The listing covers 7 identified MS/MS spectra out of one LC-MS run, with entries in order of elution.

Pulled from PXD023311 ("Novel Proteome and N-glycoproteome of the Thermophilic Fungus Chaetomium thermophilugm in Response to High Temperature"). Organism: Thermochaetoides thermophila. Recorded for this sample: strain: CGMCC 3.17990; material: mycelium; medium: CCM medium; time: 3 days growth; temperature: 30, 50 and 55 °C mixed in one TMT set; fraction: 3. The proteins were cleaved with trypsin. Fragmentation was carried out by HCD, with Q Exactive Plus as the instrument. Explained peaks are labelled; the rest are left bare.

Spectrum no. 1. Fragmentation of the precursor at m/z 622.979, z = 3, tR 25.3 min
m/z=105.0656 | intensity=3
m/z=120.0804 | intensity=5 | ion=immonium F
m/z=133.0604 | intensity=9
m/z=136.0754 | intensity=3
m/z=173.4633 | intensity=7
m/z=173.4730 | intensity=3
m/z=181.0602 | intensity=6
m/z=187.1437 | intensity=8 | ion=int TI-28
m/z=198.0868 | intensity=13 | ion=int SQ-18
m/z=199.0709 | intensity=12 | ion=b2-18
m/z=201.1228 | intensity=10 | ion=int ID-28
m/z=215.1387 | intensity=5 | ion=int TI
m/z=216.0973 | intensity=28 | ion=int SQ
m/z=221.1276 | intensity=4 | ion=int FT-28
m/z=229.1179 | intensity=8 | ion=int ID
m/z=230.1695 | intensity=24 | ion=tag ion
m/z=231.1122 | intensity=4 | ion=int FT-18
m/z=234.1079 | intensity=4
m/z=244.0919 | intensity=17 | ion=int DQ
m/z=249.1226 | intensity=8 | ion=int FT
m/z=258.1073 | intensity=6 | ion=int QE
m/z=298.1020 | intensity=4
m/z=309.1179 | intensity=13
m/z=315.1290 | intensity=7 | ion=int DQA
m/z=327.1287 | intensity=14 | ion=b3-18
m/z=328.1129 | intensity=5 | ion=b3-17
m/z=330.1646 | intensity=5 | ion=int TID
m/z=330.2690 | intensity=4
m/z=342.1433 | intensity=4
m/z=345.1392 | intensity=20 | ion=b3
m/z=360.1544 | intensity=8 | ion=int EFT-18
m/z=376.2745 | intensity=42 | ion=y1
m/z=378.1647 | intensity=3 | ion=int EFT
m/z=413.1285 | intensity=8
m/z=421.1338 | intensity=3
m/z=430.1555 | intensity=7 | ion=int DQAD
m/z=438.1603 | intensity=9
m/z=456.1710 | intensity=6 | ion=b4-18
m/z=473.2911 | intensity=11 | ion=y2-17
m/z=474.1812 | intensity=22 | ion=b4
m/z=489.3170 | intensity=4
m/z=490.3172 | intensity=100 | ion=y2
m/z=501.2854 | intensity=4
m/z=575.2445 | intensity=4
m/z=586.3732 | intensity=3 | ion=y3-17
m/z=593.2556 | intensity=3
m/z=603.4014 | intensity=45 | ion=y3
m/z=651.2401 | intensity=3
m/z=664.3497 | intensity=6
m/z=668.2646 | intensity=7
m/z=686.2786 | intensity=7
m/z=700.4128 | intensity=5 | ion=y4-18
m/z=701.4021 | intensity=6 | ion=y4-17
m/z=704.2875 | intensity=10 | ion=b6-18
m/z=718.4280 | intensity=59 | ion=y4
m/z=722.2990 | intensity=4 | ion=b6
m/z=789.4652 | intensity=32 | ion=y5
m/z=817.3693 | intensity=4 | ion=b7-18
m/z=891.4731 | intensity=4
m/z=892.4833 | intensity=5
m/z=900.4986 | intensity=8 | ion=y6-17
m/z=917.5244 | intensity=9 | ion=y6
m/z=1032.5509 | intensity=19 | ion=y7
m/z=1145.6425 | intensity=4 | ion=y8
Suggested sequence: (+42.01)-SSQEFTIDQADLNK(+229.16)
Conf.: firm, 99%
Other candidates: none close
Measured neutral mass: 1865.915 Da

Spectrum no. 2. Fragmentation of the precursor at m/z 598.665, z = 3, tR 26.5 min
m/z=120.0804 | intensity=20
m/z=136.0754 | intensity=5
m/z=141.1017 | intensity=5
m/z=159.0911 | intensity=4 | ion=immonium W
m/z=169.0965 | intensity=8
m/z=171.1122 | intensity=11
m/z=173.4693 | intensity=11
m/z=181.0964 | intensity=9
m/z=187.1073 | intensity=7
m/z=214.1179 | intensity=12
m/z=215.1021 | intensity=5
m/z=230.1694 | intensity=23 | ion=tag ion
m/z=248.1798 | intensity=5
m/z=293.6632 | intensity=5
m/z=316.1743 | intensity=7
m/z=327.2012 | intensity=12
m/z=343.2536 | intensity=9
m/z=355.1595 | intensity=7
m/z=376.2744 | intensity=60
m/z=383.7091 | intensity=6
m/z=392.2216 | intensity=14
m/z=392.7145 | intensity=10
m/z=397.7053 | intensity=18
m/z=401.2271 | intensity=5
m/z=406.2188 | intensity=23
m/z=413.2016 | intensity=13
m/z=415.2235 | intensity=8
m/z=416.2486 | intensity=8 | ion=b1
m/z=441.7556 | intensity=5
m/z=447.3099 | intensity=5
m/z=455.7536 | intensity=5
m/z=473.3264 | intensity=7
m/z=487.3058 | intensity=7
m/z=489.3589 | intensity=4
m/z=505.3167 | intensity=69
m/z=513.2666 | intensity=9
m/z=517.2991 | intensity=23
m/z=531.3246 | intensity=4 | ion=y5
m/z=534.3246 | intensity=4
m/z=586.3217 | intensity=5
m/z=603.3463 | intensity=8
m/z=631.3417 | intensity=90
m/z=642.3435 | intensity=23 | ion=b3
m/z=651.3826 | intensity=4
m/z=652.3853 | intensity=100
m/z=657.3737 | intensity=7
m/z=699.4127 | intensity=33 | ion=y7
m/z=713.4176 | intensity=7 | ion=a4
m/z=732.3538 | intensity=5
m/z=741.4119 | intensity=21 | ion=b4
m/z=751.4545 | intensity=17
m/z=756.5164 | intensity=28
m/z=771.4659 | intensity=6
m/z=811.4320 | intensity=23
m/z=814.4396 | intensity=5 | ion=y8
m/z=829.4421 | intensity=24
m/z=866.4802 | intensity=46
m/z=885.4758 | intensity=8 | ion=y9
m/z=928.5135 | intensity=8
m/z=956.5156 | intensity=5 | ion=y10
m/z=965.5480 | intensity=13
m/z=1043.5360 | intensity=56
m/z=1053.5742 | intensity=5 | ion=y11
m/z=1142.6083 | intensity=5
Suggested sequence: (+229.16)-WPEVPAADPALTAAR
Conf.: good, 90%
Other candidates: none close
Measured neutral mass: 1792.973 Da

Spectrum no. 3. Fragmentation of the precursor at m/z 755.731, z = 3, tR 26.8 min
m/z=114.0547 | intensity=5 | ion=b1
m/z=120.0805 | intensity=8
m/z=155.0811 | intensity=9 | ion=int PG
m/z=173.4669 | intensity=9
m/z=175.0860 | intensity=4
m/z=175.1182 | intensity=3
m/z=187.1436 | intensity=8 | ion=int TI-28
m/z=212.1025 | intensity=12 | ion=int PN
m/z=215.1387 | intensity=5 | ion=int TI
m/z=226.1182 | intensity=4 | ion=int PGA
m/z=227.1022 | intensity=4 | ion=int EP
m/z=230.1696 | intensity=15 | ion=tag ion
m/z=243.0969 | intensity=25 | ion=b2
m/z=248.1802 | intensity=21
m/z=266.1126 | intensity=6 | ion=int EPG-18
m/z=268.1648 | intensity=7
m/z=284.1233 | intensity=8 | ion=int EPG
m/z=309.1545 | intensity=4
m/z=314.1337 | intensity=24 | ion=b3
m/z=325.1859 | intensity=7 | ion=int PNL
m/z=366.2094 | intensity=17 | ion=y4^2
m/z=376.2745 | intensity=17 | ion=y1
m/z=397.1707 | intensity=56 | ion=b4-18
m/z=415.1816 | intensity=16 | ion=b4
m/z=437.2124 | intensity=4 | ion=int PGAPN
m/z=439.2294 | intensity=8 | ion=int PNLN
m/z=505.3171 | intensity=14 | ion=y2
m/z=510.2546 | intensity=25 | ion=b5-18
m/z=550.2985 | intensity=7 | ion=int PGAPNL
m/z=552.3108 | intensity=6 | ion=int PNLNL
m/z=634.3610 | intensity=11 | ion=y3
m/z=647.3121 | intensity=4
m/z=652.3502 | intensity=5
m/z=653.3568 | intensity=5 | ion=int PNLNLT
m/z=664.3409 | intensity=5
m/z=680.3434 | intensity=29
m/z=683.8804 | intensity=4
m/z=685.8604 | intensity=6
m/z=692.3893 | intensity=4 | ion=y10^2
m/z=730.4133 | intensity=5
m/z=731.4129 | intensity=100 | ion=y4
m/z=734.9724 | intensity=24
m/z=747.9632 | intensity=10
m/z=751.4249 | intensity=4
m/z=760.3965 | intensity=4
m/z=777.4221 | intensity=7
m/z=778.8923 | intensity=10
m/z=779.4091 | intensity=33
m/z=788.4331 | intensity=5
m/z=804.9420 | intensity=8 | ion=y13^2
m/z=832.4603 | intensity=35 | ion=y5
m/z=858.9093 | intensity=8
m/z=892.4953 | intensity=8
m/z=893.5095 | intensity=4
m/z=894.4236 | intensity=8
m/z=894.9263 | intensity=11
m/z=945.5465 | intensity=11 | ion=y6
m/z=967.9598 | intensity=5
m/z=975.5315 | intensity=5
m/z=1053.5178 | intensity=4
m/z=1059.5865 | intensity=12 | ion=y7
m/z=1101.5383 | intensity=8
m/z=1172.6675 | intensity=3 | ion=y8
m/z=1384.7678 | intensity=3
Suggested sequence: (+42.01)-AEATIEPGAPNLNLTPEEK(+229.16)
Conf.: firm, 99%
Other candidates: none close
Measured neutral mass: 2264.171 Da

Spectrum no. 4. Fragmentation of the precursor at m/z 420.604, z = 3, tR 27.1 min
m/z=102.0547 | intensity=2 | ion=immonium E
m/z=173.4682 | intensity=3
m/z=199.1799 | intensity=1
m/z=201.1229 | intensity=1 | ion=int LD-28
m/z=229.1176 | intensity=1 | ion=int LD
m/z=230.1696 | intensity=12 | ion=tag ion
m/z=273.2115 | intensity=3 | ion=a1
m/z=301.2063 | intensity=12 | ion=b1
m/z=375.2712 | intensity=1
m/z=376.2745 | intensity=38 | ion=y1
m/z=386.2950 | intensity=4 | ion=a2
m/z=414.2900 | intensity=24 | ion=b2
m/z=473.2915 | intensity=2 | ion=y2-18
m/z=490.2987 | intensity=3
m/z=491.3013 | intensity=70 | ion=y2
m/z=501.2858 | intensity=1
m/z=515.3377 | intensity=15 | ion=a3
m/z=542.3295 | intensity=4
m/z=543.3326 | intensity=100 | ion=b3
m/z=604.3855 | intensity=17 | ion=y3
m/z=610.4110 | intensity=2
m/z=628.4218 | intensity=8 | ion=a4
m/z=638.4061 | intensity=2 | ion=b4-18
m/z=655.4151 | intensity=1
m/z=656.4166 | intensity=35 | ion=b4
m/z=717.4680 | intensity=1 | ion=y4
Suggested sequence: (+229.16)-ALELLDK(+229.16)
Conf.: firm, 99%
Other candidates: none close
Measured neutral mass: 1258.790 Da

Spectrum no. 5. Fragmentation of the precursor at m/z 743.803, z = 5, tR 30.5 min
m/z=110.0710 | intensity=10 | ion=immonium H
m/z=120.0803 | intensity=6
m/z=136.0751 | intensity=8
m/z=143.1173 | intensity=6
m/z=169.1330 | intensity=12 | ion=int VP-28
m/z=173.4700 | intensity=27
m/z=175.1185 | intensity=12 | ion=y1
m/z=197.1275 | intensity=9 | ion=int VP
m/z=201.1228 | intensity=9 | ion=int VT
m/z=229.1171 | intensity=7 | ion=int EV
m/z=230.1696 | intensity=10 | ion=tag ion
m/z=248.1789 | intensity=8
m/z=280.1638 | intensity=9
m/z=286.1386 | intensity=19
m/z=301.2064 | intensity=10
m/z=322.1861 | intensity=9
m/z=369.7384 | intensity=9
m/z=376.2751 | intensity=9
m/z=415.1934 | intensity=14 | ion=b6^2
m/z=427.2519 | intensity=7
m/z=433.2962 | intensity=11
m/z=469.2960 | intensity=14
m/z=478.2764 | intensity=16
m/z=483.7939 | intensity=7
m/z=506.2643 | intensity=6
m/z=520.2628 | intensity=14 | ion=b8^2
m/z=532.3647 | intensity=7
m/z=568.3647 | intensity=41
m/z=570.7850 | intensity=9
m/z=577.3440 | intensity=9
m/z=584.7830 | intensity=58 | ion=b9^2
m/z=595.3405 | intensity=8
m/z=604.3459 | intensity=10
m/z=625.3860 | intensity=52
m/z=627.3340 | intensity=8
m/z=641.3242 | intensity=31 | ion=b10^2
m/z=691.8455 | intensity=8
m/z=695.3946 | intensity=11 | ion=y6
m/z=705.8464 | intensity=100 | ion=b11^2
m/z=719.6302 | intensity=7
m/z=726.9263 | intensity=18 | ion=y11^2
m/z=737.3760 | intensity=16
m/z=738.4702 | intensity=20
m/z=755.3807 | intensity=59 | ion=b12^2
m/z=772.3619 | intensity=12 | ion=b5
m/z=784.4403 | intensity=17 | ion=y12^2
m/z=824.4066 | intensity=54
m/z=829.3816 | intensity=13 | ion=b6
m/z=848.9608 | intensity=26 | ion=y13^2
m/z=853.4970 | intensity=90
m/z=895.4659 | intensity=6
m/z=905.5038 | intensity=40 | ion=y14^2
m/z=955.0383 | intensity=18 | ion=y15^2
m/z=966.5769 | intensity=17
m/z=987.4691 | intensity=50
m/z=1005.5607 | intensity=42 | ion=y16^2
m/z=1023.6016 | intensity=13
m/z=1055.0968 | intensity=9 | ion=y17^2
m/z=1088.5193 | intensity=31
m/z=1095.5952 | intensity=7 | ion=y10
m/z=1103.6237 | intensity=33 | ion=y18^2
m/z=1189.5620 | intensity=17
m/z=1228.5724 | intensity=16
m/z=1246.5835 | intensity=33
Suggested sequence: (+229.16)-GTC(+57.02)SHGPLELEVPVTVLEDK(+229.16)GETIHQLAAR
Conf.: firm, 99%
Other candidates: none close
Measured neutral mass: 3713.979 Da

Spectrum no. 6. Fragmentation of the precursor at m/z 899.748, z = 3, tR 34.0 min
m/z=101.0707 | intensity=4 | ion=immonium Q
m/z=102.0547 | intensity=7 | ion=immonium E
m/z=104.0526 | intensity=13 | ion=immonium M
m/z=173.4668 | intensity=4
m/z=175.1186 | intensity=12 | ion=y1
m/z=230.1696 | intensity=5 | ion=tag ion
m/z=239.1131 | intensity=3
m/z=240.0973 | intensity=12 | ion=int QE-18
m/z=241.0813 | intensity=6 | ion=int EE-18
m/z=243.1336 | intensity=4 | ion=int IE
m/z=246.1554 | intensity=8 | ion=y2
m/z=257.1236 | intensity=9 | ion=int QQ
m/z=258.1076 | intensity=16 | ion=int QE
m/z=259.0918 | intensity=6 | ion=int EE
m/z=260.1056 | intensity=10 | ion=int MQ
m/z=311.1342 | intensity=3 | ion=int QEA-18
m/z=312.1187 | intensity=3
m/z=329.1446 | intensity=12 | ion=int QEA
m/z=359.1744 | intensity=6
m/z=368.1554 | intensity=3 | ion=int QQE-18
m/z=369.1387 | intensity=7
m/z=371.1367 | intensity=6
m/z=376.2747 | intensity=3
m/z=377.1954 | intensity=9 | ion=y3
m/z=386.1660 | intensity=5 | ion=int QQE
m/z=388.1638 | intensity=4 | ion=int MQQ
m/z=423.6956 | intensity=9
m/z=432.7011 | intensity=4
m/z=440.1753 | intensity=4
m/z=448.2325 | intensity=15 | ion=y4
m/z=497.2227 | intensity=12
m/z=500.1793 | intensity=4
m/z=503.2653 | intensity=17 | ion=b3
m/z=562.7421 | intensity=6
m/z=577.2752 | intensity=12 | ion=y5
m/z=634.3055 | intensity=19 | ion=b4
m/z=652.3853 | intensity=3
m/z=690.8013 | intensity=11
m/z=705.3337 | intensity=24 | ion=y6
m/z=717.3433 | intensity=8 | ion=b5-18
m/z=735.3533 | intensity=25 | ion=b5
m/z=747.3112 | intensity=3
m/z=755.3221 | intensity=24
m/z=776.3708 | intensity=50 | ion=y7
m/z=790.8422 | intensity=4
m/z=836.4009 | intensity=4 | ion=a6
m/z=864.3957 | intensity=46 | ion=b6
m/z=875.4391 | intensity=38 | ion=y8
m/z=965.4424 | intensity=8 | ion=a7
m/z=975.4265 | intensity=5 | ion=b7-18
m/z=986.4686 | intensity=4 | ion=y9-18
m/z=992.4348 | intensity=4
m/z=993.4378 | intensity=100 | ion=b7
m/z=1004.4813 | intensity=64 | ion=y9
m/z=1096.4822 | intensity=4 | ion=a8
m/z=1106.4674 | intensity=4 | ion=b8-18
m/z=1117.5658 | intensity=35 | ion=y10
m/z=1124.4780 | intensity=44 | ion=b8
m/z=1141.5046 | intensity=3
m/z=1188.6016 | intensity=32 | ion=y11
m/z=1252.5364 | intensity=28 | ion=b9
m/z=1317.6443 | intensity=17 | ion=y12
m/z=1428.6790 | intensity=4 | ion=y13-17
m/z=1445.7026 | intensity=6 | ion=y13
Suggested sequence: (+229.16)-SADMTEEMQQEAIEVAQEAMAR
Conf.: firm, 99%
Other candidates: none close
Measured neutral mass: 2696.222 Da

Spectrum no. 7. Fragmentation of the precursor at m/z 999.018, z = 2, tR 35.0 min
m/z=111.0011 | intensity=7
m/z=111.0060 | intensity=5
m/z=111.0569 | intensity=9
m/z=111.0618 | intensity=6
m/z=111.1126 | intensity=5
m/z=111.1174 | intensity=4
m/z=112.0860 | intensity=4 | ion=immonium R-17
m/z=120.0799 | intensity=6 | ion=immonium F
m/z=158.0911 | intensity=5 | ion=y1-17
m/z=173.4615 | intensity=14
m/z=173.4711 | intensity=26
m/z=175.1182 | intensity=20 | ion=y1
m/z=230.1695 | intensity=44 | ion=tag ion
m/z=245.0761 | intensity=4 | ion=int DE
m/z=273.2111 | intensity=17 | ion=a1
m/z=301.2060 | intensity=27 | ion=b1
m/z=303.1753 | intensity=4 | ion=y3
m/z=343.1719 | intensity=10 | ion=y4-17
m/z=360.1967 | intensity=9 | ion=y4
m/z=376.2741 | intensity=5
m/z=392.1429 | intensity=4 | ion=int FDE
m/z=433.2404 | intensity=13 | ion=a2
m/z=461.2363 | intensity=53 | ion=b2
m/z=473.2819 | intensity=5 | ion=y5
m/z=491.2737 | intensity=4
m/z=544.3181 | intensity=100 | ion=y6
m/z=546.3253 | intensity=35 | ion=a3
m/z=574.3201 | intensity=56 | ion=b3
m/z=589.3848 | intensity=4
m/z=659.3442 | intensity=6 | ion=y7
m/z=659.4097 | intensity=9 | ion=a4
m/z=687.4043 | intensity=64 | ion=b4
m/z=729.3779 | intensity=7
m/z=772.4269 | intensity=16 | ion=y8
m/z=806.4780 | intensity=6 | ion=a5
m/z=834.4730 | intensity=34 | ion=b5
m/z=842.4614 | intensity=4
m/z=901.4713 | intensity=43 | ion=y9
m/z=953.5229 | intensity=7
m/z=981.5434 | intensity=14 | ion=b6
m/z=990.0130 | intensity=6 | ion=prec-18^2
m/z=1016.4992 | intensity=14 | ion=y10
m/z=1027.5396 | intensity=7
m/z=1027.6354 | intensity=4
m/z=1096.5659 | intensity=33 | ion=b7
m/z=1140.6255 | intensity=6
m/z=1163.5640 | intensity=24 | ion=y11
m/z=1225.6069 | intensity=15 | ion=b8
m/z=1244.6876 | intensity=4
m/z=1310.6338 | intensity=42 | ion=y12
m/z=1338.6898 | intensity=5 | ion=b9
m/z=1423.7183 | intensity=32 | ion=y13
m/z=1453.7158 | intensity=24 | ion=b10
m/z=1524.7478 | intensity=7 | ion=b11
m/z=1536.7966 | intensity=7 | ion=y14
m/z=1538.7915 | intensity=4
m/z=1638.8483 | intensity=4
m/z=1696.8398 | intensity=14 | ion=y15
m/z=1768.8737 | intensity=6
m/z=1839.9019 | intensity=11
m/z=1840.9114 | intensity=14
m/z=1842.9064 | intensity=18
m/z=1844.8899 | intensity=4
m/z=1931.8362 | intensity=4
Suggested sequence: (+229.16)-AC(+57.02)IIFFDEIDAIGGAR
Conf.: firm, 99%
Other candidates: none close
Measured neutral mass: 1996.021 Da